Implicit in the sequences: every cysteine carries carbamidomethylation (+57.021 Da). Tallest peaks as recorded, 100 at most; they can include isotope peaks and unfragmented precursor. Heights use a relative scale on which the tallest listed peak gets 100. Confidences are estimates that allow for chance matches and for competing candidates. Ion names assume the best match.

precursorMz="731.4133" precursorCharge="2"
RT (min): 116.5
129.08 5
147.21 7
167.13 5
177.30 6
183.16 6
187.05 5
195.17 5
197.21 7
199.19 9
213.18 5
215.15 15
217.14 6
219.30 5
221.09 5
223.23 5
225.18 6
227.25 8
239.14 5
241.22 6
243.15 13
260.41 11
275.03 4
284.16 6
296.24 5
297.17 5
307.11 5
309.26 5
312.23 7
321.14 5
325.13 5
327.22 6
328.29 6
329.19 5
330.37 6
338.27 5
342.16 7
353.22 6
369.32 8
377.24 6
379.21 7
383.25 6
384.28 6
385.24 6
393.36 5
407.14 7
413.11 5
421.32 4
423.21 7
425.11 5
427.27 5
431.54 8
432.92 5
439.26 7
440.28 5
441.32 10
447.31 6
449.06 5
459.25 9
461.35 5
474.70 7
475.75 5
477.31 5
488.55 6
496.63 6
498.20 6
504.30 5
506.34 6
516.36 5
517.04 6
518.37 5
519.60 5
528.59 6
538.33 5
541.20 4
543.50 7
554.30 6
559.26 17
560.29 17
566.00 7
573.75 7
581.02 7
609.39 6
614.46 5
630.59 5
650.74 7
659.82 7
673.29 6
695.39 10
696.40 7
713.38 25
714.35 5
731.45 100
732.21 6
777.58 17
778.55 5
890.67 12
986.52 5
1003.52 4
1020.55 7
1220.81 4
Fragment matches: 147.21 y1 | 559.26 y5 | 630.59 y6 | 777.58 y7 | 890.67 y8 | 1003.52 y9 | 243.15 b2 | 330.37 b3 | 459.25 b4 | 129.08 y1-18 | 225.18 b2-18 | 312.23 b3-18 | 441.32 b4-18 | 554.30 b5-18 | 215.15 a2 | 778.55 y7 isotope
Suggested sequence: EISEIIFADILAK
Reliability: very high, 98%
Other candidates: n/a
Elemental formula: C68H112N14O21 | Precursor mass error: -0.4 ppm | Cleavages seen: 8 of 12 | From protein: VUT family protein (DR_0380, Q9RXD4) | Position in protein: 137-149 | Residues the ladder does not order: E1-I2, D9-A12

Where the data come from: Proteolysis was carried out with trypsin. Fragmentation by HCD. Fragment tolerance: 0.5 m/z.